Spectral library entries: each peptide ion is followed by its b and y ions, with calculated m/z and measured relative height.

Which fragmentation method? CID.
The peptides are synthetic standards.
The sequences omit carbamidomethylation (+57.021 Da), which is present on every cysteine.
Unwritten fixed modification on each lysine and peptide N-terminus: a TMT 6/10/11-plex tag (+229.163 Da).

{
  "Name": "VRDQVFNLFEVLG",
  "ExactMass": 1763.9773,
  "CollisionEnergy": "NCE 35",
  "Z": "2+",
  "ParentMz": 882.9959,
  "x": [329.24, 485.34, 544.81, 600.37, 601.35, 674.88, 718.88, 728.43, 739.40, 788.94, 791.43, 827.49, 845.48, 974.56, 1088.60, 1165.63, 1201.69, 1348.76, 1436.75, 1477.80],
  "rel_int": [2, 1, 8, 9, 16, 11, 13, 3, 100, 2, 2, 7, 3, 4, 3, 1, 5, 5, 2, 4],
  "ion": ["b1", "b2", "b7^2", "b3", "b8^2", "b9^2", "y12^2", "b4", "b10^2", "b11^2", "y7", "b5", "b12^2", "b6", "b7", "y10", "b8", "b9", "y12", "b10"]
}

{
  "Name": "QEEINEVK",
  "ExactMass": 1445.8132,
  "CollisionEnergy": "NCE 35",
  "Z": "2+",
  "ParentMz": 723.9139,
  "x": [358.23, 359.72, 376.28, 475.34, 480.78, 487.27, 545.30, 604.39, 616.31, 718.43, 729.40, 831.51, 843.44, 960.56, 972.48, 1071.55, 1089.60],
  "rel_int": [32, 10, 67, 61, 1, 50, 4, 38, 100, 21, 12, 44, 45, 43, 67, 54, 47],
  "ion": ["b1", "y4^2", "y1", "y2", "y6^2", "b2", "y7^2", "y3", "b3", "y4", "b4", "y5", "b5", "y6", "b6", "b7", "y7"]
}

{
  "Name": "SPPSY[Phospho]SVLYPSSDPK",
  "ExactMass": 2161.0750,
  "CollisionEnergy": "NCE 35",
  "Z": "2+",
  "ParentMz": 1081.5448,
  "x": [317.20, 376.28, 473.33, 588.36, 675.39, 762.42, 841.37, 859.47, 874.92, 923.45, 928.40, 1022.54, 1027.47, 1135.62, 1140.55, 1234.69, 1303.62, 1321.72, 1689.76, 1748.83, 1845.89],
  "rel_int": [4, 4, 100, 2, 1, 1, 3, 52, 1, 36, 1, 17, 7, 6, 18, 1, 46, 2, 52, 2, 17],
  "ion": ["b1", "y1", "y2", "y3", "y4", "y5", "b5", "y6", "y13^2", "y14^2", "b6", "y7", "b7", "y8", "b8", "y9", "b9", "y10", "b13", "y13", "y14"]
}

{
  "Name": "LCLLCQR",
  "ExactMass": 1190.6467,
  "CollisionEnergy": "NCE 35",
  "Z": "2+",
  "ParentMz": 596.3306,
  "x": [175.12, 303.18, 343.25, 345.19, 463.21, 503.28, 576.29, 616.37, 689.38, 729.45, 849.41, 889.48, 1017.54],
  "rel_int": [9, 8, 30, 2, 16, 29, 20, 48, 16, 100, 77, 42, 30],
  "ion": ["y1", "y2", "b1", "y5^2", "y3", "b2", "y4", "b3", "y5", "b4", "y6", "b5", "b6"]
}

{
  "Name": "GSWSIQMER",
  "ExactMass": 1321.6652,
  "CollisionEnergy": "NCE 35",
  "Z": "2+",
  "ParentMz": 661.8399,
  "x": [287.19, 304.16, 374.22, 382.19, 435.20, 560.30, 563.26, 647.34, 676.34, 760.42, 763.38, 888.48, 949.46, 1019.52, 1036.49, 1148.56],
  "rel_int": [18, 4, 18, 1, 11, 30, 12, 76, 16, 67, 35, 100, 27, 37, 19, 89],
  "ion": ["b1", "y2", "b2", "y6^2", "y3", "b3", "y4", "b4", "y5", "b5", "y6", "b6", "y7", "b7", "y8", "b8"]
}

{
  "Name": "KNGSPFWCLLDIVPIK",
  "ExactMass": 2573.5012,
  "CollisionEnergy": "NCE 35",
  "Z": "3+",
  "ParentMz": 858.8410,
  "x": [343.24, 376.28, 489.36, 545.33, 570.38, 586.41, 587.43, 638.37, 685.48, 718.38, 758.49, 774.92, 798.57, 831.47, 845.52, 888.98, 913.59, 945.52, 995.06, 1026.68, 1043.58, 1089.65, 1100.12, 1139.76, 1275.72, 1299.79],
  "rel_int": [1, 7, 2, 2, 1, 70, 15, 2, 24, 11, 1, 17, 9, 19, 2, 32, 9, 33, 100, 4, 1, 1, 1, 2, 1, 1],
  "ion": ["y4^2", "y1", "y2", "b6^2", "y8^2", "y3", "b1", "b7^2", "y4", "b8^2", "b3", "b9^2", "y5", "b10^2", "b4", "b11^2", "y6", "b12^2", "b13^2", "y7", "b14^2", "b6", "b15^2", "y8", "b7", "y9"]
}

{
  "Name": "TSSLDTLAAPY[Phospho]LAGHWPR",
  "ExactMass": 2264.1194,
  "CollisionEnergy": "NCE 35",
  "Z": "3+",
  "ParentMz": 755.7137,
  "x": [229.63, 272.17, 331.22, 418.25, 418.73, 458.25, 505.28, 540.24, 588.77, 595.31, 618.37, 624.29, 652.33, 659.81, 716.35, 723.37, 733.39, 766.87, 824.39, 834.44, 836.45, 880.93, 904.45, 924.45, 947.52, 967.96, 997.48, 1018.56, 1046.01, 1079.48, 1089.60, 1176.54, 1247.57, 1318.61],
  "rel_int": [5, 7, 3, 11, 3, 17, 6, 5, 100, 10, 12, 67, 27, 12, 12, 72, 65, 6, 5, 28, 15, 5, 22, 19, 23, 5, 20, 42, 23, 6, 62, 60, 10, 6],
  "ion": ["y3^2", "y2", "b1", "b2", "y7^2", "y3", "b3", "y8^2", "y9^2", "y4", "b4", "y10^2", "y5", "y11^2", "y12^2", "y6", "b5", "y13^2", "y14^2", "b6", "y7", "y15^2", "b15^2", "y16^2", "b7", "y17^2", "b16^2", "b8", "b17^2", "y8", "b9", "y9", "y10", "y11"]
}

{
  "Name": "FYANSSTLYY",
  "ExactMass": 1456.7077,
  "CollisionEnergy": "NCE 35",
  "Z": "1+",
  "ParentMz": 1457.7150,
  "x": [540.30, 611.34, 725.38, 812.41, 899.45, 1000.49, 1113.58, 1276.64],
  "rel_int": [5, 5, 9, 8, 11, 26, 50, 100],
  "ion": ["b2", "b3", "b4", "b5", "b6", "b7", "b8", "b9"]
}